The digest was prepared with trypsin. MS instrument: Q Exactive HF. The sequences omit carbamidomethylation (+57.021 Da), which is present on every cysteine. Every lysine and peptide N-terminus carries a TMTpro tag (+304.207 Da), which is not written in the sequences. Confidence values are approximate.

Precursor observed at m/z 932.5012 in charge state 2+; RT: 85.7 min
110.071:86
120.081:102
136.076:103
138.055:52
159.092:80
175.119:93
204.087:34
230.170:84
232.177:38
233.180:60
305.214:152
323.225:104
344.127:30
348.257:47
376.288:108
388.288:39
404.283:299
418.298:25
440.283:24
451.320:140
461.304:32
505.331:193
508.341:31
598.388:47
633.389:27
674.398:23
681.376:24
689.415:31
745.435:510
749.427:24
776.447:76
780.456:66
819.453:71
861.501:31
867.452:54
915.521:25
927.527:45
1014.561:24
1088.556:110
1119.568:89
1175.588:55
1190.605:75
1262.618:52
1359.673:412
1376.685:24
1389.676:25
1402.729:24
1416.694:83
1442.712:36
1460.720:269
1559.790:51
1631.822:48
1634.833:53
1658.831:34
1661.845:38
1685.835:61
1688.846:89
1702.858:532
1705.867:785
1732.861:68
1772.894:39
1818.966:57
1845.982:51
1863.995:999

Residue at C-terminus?
It is arginine (R).

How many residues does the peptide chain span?
Residues: 14.

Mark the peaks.
159.092 -> Imm-W; 175.119 -> y1; 305.214 -> intact tag; 344.127 -> int PMD; 376.288 -> a1; 404.283 -> b1; 505.331 -> b2; 674.398 -> y5; 689.415 -> b4; 745.435 -> y6; 776.447 -> b5; 1088.556 -> y9; 1119.568 -> b8; 1175.588 -> y10; 1190.605 -> b9; 1262.618 -> y11; 1359.673 -> y12; 1376.685 -> b10; 1442.712 -> y13-H2O; 1460.720 -> y13; 1863.995 -> parent

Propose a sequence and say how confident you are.
VTPSSPMDAWILSR (almost certain)

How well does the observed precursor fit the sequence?
The calculated m/z is 932.5015, so the error is -0.4 ppm.

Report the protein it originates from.
Valine--tRNA ligase, mitochondrial (Vars2, Q6MG21), residues 773 to 786.

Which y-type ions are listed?
y1, y5, y6, y9, y10, y11, y12 and y13.